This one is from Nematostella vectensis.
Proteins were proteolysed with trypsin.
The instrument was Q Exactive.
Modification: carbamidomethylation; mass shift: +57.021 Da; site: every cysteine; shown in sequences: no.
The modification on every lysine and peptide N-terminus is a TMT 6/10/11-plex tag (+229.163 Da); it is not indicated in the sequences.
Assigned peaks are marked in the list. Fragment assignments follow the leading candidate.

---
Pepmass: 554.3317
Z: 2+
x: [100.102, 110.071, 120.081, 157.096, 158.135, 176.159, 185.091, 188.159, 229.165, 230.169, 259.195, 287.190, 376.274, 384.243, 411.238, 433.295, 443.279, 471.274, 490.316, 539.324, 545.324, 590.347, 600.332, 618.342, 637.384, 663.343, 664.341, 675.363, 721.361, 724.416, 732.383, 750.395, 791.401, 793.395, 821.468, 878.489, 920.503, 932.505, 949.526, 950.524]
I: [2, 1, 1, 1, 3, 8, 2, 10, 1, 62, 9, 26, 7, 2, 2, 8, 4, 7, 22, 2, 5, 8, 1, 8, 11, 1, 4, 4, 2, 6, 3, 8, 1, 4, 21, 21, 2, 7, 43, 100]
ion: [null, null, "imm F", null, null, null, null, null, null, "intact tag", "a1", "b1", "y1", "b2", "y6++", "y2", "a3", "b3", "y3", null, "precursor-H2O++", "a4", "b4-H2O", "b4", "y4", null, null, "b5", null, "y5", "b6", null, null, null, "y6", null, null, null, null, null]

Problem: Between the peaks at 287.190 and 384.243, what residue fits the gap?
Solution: Observed difference: 97.053. Matching residue: proline (P). Residue mass: 97.053.

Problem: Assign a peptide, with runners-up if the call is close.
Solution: GPSFGGK
P(correct): 0.99
Close rivals: n/a

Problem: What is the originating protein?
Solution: Neuroblast differentiation-associated protein AHNAK-like (NEMVEDRAFT_v1g192832, A7SRT1), residues 148 to 154.

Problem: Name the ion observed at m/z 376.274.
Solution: Identity of m/z 376.274: y1 - the last residue (K), charge 1+.

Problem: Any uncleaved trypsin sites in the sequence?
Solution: No.

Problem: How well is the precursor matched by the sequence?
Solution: The expected m/z is 554.3318, making the error -0.1 ppm.